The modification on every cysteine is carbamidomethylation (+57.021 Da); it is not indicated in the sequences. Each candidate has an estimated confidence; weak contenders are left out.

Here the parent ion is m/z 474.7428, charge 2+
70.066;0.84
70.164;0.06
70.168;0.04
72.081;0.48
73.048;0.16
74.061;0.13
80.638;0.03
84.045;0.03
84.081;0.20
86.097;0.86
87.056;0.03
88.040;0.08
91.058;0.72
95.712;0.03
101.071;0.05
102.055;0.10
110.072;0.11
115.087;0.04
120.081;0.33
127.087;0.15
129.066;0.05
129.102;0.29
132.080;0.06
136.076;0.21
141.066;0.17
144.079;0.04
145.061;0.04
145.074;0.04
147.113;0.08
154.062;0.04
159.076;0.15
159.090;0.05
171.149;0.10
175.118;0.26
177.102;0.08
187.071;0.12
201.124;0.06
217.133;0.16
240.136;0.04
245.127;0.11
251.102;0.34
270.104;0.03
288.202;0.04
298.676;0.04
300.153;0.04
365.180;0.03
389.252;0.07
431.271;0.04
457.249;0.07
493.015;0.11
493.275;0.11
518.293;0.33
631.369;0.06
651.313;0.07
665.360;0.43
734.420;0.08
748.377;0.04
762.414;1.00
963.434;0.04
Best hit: ADPFETLR
Confidence: very strong
Modifications: none; Molecular formula: C42H65N11O14; Precursor error: -0.2 ppm; Bonds covered: 6 of 7; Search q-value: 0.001; Source protein: Nicotinate-nucleotide--dimethylbenzimidazole phosphoribosyltransferase (cobT, Q9I465); Position in protein: 229-236; Organism: Pseudomonas aeruginosa; Precursor neutral mass: 947.471 Da; Order not fixed by the main ion series: A1-D2
Ions assigned: 70.066 [imm(P)] | 74.061 [imm(T)] | 84.045 [imm(E-H2O)] | 86.097 [imm(L/I)] | 88.040 [imm(D)] | 102.055 [imm(E)] | 120.081 [imm(F)] | 159.076 [a2] | 175.118 [y1] | 187.071 [b2] | 217.133 [internal-PF-CO] | 245.127 [internal-PF] | 288.202 [y2] | 389.252 [y3] | 518.293 [y4] | 665.360 [y5] | 762.414 [y6]

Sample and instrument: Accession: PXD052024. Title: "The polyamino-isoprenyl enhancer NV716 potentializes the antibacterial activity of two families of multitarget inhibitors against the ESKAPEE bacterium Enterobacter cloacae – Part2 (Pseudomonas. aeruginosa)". The origin of the sample is Pseudomonas aeruginosa BWHPSA046. Recorded for this sample: strain: PAO1; material: total cell lysate; extract: streptavidin enrichment of desthiobiotin-clicked proteins. Digested with trypsin. Acquisition was done on Q Exactive Plus. Processing: isotope clusters collapsed and converted to charge 1; other peaks left as measured.